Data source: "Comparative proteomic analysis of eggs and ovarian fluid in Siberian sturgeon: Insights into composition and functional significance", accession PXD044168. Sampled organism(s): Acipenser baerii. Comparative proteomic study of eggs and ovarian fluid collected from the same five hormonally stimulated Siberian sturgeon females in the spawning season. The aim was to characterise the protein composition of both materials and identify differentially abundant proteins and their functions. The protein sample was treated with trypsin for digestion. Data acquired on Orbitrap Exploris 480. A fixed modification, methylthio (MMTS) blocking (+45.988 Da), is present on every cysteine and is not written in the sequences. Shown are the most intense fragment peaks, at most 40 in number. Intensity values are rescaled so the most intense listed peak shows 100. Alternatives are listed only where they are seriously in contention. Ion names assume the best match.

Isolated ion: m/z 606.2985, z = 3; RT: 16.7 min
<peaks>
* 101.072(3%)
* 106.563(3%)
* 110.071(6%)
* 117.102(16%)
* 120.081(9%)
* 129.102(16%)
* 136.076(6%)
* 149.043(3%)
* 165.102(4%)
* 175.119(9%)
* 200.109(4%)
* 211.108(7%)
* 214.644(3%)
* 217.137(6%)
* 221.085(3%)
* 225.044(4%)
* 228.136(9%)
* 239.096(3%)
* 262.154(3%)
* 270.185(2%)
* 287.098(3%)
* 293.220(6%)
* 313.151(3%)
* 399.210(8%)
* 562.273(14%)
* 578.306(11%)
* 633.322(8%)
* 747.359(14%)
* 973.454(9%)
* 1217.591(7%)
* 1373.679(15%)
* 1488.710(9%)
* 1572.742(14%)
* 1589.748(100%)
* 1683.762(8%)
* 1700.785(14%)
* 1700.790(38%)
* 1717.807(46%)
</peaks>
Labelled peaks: y1 +R 175.12, y2 +S 262.15, y3 +H 399.21, y3^2 200.11, y4 +Y 562.27, y5 +A 633.32, y6 +N 747.36, y8 +PE 973.45, y10 +PF 1217.59, y11 +R 1373.68, y12 +D 1488.71, y13 +T 1589.75, y14 +Q 1717.81, b2 +VQ 228.14, y13-NH3 1572.74, y14-NH3 1700.79, b2-NH3 211.11, immonium Q 101.07, immonium H 110.07, immonium F 120.08, immonium Y 136.08
Peptide candidates:
- VQTDRPFPENAYHSR [99%]
Chemical formula: C79H117N25O25
Monoisotopic mass: 1815.8652 Da
Precursor mass error: +4.6 ppm
Bonds covered: 12 of 14
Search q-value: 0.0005
Precursor neutral mass: 1815.874 Da